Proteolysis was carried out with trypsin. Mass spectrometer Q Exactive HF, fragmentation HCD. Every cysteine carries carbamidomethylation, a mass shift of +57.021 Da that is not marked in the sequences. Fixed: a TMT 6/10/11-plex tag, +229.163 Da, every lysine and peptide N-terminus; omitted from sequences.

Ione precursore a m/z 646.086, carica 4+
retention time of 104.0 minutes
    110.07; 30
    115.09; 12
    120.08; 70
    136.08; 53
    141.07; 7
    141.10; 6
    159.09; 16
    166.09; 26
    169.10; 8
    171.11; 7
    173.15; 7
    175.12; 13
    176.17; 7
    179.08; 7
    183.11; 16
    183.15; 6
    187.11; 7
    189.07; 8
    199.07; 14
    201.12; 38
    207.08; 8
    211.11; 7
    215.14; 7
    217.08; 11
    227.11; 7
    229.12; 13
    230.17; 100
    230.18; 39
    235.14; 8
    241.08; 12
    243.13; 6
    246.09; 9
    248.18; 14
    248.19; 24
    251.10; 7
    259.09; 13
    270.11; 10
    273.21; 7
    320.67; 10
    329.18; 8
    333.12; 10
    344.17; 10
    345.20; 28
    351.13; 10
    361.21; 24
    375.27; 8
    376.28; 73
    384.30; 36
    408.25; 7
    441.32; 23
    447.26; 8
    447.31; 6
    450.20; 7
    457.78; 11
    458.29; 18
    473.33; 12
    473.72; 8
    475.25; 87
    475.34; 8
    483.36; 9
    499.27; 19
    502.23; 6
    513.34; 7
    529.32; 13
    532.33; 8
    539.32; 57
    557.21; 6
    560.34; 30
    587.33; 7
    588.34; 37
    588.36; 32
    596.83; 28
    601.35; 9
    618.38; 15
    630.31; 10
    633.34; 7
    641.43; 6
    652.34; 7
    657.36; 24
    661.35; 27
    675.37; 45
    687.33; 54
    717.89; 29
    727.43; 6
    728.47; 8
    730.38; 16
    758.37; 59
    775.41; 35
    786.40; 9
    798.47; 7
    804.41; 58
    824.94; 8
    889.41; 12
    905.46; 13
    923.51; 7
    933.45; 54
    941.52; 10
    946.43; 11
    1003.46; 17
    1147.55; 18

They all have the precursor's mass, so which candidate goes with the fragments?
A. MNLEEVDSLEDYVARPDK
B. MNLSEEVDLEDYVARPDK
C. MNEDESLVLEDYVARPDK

Pick B, MNLSEEVDLEDYVARPDK.

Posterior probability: 99%
Fragment ions: 376.28 y1, 588.36 y3, 408.25 y5++, 457.78 y6++, 539.32 y7++, 596.83 y8++, 661.35 y9++, 717.89 y10++, 775.41 y11++, 824.94 y12++, 361.21 b1, 475.25 b2, 588.34 b3, 675.37 b4, 804.41 b5, 933.45 b6, 1147.55 b8, 727.43 y4-NH3, 798.47 y5-NH3, 652.34 y9-H2O++, 657.36 b4-H2O, 786.40 b5-H2O, 447.26 a2, 560.34 a3, 905.46 a6, 171.11 internal VA, 183.11 internal LS-H2O, 199.07 internal SE-H2O, 201.12 internal LS, 211.11 internal EV-H2O, 215.14 internal LE-CO, 217.08 internal SE, 229.12 internal EV, 241.08 internal EE-H2O, 243.13 internal LE, 259.09 internal EE, 136.08 Y immonium, 230.17 tag ion